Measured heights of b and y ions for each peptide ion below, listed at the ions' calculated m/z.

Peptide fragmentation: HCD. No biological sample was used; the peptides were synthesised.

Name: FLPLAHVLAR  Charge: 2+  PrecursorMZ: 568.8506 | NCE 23
-----
261.160=70 b2
438.774=999 y8++
495.316=20 y9++
542.334=10 b5
595.367=30 y5
666.405=20 y6
876.541=90 y8
-----

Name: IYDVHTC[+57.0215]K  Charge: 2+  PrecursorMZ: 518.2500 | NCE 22
-----
147.113=40 y1
277.155=310 b2
307.143=50 y2
322.663=20 y5++
380.176=140 y6++
392.182=190 b3
408.191=130 y3
461.708=410 y7++
491.250=30 b4
545.250=230 y4
628.309=70 b5
644.318=160 y5
729.357=20 b6
759.345=999 y6
889.387=30 b7
922.409=410 y7
-----

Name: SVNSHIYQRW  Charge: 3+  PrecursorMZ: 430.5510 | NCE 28
-----
187.108=120 b2
205.097=10 y1
361.198=30 y2
451.735=370 y6++
489.257=60 y3
495.251=150 y7++
525.242=10 b5
543.278=90 b9++
552.273=999 y8++
601.807=130 y9++
652.320=300 y4
765.404=210 y5
902.463=40 y6
-----

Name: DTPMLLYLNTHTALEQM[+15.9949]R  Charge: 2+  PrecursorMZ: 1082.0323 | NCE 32
-----
175.119=184 y1
217.082=66 b2
314.135=342 b3
322.154=66 y2
445.175=959 b4
450.213=276 y3
558.259=999 b5
579.255=250 y4
608.791=26 y10++
665.333=118 y11++
671.343=592 b6
692.340=184 y5
746.864=289 y12++
763.377=302 y6
803.406=210 y13++
834.407=329 b7
859.948=158 y14++
864.424=355 y7
925.469=26 y15++
947.491=131 b8
973.995=434 y16++
1001.483=381 y8
1024.519=92 y17++
1102.531=302 y9
1162.581=39 b10
1216.574=605 y10
1299.640=53 b11
1329.658=539 y11
1400.688=53 b12
1471.725=39 b13
1492.721=526 y12
1584.809=26 b14
1605.805=263 y13
1713.852=53 b15
1718.889=53 y14
-----

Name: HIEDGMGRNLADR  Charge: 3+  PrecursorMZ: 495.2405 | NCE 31
-----
175.119=80 y1
251.150=90 b2
495.251=999 y9++
552.764=50 y10++
588.310=20 y5
617.286=420 y11++
655.301=40 b12++
673.828=320 y12++
-----